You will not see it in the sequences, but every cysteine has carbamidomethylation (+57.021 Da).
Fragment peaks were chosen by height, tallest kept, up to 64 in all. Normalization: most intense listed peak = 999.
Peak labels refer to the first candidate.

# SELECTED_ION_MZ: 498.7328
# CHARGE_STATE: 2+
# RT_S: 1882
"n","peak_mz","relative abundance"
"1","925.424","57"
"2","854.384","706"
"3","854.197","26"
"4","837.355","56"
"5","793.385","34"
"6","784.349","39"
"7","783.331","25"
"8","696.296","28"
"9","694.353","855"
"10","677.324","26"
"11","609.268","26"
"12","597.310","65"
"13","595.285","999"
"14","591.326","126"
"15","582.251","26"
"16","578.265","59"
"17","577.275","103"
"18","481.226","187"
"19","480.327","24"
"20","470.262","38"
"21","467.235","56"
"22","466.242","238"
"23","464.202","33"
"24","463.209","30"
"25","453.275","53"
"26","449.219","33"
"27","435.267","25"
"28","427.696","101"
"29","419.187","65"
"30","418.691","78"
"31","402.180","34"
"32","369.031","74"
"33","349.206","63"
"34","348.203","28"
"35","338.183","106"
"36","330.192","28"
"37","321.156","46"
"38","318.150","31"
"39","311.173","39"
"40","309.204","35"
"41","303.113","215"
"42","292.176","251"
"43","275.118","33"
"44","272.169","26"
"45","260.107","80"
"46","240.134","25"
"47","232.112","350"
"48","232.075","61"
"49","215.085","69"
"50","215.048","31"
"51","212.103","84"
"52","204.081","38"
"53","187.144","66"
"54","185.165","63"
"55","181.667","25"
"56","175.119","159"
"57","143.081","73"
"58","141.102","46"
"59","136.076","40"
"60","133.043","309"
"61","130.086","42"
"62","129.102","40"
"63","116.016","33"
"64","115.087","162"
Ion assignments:
y1: 175.12
y2: 338.18
y3: 466.24
y4: 595.29
y5: 694.35
y6: 854.38
y6^2: 427.70
y7: 925.42
y7^2: 463.21
b2: 143.08
b3: 303.11
b4: 402.18
y2-17: 321.16
y3-17: 449.22
y4-18: 577.28
y5-17: 677.32
y6-17: 837.36
y6-18^2: 418.69
y6-17^2: 419.19
a2: 115.09
a3: 275.12
internal AC-28: 204.08
internal AC: 232.08
internal CV-28: 232.11
internal CV: 260.11
imm. C(cam): 133.04
imm. Y: 136.08
Proposed peptides:
1) AACVEQYR | 99%
PTMs: only the fixed ones | Precursor mass error: +1.6 ppm | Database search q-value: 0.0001 | Organism: Mycobacterium tuberculosis | Precursor neutral mass: 995.451 Da | Order not shown by the fragments: none

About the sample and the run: Sample from Mycobacterium tuberculosis H37Rv. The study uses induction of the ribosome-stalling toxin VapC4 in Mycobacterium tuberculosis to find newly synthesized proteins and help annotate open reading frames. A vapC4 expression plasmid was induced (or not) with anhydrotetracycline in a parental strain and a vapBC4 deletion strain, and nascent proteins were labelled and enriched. The enzyme used for digestion was trypsin. Spectra were acquired on Orbitrap Eclipse.